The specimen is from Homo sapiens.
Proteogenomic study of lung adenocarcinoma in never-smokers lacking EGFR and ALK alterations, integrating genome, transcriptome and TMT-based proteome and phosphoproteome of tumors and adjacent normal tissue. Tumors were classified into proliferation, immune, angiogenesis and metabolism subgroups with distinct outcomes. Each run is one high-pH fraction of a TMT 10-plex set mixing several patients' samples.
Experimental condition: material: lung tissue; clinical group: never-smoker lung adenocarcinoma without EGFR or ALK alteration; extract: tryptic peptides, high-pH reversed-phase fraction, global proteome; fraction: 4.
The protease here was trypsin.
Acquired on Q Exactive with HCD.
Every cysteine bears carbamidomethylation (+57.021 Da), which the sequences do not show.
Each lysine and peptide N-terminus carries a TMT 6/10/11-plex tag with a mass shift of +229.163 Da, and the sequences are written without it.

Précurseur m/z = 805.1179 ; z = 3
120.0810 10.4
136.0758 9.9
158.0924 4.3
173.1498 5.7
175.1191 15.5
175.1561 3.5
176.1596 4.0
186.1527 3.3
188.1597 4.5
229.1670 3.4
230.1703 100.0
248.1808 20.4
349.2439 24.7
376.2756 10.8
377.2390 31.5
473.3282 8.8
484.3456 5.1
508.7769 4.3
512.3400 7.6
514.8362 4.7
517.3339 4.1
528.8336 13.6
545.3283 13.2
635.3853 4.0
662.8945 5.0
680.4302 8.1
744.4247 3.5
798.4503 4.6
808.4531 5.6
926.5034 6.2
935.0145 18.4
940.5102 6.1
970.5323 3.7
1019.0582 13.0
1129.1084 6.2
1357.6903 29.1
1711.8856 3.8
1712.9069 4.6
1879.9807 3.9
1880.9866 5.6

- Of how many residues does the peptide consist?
  Its length is 17 residues.

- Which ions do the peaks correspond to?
  y1 175.1191
y5 635.3853
y6 798.4503
y7 926.5034
y11 1357.6903
y14^2 935.0145
y15^2 970.5323
y16^2 1019.0582
b1 377.2390
b3 545.3283
b6^2 528.8336
b9^2 662.8945
b10^2 744.4247
b11^2 808.4531
b13^2 940.5102
y1-17 158.0924
a1 349.2439
a3 517.3339
internal-PGK 512.3400
internal-PAPGK 680.4302
imm F 120.0810
imm Y 136.0758
intact tag 230.1703

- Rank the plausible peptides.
  * FPAPGKPGNYQYTVFLR (very strong, 99%)

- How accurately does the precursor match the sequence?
  The computed m/z is 805.1193; the error is therefore -1.7 ppm.